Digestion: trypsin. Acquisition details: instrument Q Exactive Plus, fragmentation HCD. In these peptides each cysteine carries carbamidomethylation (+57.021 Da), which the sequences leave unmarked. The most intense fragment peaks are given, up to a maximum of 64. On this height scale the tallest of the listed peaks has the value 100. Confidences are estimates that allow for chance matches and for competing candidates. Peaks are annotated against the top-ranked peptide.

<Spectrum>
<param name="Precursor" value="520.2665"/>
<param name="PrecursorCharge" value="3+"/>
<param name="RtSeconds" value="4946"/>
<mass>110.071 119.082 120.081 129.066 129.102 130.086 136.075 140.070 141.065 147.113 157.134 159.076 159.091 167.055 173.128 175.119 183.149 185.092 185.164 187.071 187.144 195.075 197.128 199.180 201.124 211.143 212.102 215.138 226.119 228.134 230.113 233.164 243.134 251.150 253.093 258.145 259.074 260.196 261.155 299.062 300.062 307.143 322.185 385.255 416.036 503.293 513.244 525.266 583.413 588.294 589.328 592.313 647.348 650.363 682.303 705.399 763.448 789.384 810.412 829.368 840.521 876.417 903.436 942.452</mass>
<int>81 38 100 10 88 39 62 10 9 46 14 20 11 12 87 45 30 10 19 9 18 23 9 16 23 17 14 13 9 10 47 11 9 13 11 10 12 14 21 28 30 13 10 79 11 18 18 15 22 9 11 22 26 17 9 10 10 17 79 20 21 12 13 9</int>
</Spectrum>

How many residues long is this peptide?
Peptide length = 13 residues.

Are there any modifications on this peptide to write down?
No modification to report.

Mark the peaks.
147.11: y1, 261.16: y2, 513.24: y4, 789.38: y6, 903.44: y7, 230.11: b2, 592.31: b10++, 129.10: y1-H2O, 130.09: y1-NH3, 212.10: b2-H2O, 525.27: b5-H2O, 110.07: imm H, 136.08: imm Y

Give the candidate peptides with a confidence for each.
QTLEALNYLHDNK
Match probability: 0.99
Other candidates: none close

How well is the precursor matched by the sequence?
Calculated m/z: 520.2669; error: -0.7 ppm.

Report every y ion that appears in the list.
y1, y2, y4, y6 and y7.